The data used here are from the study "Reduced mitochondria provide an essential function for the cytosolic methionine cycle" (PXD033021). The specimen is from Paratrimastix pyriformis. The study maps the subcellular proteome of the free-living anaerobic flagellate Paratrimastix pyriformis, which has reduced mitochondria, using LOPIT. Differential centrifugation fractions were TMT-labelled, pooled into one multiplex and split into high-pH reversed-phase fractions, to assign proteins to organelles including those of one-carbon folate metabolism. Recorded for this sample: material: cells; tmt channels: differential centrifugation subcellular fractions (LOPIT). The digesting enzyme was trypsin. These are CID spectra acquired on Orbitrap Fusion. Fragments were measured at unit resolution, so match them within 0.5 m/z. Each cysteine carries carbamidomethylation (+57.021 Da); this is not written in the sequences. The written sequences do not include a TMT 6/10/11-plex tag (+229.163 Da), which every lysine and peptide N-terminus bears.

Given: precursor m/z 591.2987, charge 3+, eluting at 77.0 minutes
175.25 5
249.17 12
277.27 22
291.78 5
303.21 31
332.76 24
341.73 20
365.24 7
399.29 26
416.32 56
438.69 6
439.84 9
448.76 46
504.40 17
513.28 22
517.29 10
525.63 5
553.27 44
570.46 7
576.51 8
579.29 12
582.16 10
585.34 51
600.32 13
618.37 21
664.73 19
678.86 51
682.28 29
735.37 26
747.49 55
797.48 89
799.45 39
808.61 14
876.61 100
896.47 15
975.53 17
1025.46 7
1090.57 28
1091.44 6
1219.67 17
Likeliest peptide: WTTEEVDQ[+0.9840]HLQR
Probability: 99%
Formula: C74[13C]4H119N20[15N]O26 | Matched intensity: 88% | Source protein: Glutamate dehydrogenase (PAPYR_6291, A0ABQ8UHX7) | Protein's organism: Paratrimastix pyriformis | Precursor neutral mass: 1770.874 Da
Peak assignments:
m/z 175.25: y1
m/z 277.27: y4++
m/z 303.21: y2
m/z 341.73: y5++
m/z 399.29: y6++ or y3-NH3
m/z 416.32: y3 or b1
m/z 438.69: b5++
m/z 439.84: y7-H2O++
m/z 448.76: y7++
m/z 504.40: y8-H2O++
m/z 513.28: y8++
m/z 517.29: b2
m/z 553.27: y4
m/z 585.34: p-H2O+++
m/z 600.32: b3-H2O
m/z 618.37: b3
m/z 678.86: y11++ or b9++
m/z 682.28: y5
m/z 735.37: b10++
m/z 747.49: b4
m/z 797.48: y6
m/z 799.45: b11++
m/z 876.61: b5
m/z 896.47: y7
m/z 975.53: b6
m/z 1025.46: y8
m/z 1090.57: b7
m/z 1091.44: b7 13C
m/z 1219.67: b8